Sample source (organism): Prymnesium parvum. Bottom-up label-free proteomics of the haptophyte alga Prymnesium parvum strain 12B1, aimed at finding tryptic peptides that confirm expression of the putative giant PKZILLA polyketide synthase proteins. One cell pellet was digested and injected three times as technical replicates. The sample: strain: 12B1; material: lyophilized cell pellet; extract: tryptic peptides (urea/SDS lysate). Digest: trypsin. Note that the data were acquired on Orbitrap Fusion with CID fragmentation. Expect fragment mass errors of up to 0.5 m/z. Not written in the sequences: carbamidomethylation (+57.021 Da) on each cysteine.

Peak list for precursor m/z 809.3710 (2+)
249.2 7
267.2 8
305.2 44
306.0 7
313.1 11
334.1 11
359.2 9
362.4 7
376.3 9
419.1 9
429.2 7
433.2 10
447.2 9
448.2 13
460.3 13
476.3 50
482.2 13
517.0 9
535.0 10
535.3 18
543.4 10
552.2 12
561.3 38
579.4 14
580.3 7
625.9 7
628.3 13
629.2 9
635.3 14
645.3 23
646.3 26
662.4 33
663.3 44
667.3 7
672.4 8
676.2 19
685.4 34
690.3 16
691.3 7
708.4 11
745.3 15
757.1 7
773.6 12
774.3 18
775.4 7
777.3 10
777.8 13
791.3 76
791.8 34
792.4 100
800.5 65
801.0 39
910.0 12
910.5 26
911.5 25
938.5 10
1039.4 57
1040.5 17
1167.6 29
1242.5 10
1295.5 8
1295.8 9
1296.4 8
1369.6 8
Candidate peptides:
1. TFTTQETM[+15.9949]TNAASAK (99%)
Chemical formula: C66H108N18O27S; Theoretical neutral mass: 1616.7352 Da; Intensity explained: 55%; Bond coverage: 9 of 14; Source protein: Glucose-6-phosphate isomerase (AB1Y20_002933, A0AB34JAH5); Organism: Prymnesium parvum; Measured neutral mass: 1616.727 Da; Order not fixed by the main ion series: T1-F2, T7-M8, S13-K15
Fragment assignments:
b7-17 or y8-17	792.4
b7-18	791.3
precursor-18^2	800.5
y10	1039.4
y3	305.2
y6	561.3
y13^2	685.4
y7	662.4
y11	1167.6
y9	910.5
y7-17	645.3
b6-18	690.3
b5	579.4
b6	708.4
b8-18	938.5
b11	1242.5
b4-18	433.2
y6-18	543.4
y5	447.2
y4	376.3
y4-17	359.2
b12-18	1295.5
y13	1369.6
y5-18	429.2
b2	249.2
b5 M+1	580.3
y12-18^2	625.9